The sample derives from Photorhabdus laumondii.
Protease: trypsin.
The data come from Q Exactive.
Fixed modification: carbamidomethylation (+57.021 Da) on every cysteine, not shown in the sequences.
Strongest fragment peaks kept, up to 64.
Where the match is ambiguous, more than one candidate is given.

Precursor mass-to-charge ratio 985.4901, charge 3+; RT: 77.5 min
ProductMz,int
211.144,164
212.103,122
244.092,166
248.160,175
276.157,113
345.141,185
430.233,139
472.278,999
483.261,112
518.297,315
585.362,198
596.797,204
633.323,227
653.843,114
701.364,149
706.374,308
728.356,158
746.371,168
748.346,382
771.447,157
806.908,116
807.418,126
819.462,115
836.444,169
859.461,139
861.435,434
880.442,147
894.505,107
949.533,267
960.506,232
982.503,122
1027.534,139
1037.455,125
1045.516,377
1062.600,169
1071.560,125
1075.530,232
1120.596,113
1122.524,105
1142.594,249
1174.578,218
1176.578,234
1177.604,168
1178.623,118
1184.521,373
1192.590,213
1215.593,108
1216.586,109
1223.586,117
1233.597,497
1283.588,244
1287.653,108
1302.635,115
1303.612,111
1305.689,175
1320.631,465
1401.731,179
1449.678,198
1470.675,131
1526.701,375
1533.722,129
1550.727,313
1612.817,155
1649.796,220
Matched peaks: y12 at 1233.597, y13 at 1320.631, y8 at 861.435, y7 at 748.346, b11 at 1045.516, y5 at 518.297, y15 at 1550.727, y11 at 1176.578, y9 at 960.506, y10 at 1075.530, y6 at 633.323, y16 at 1649.796, b12-H2O at 1174.578, b12 at 1192.590, y14 at 1449.678, y2 at 248.160, b8 at 746.371, b8-H2O at 728.356, b9 at 859.461, y13-H2O at 1302.635, b5-H2O at 483.261, y13-NH3 at 1303.612, y12-NH3 at 1216.586, y12-H2O at 1215.593, b13-H2O at 1287.653
Best match: QASTISSAIADFIVTESGTDVLDDGNVTK
Est. probability: 0.99
Alternatives: nothing close
Error: +2.7 ppm | Matched intensity: 44% | Backbone bonds with an ion: 17 of 28 | Neutral mass: 2953.448 Da | Order taken from the database: Q1-A8, A10-D11, G25-V27, T28-K29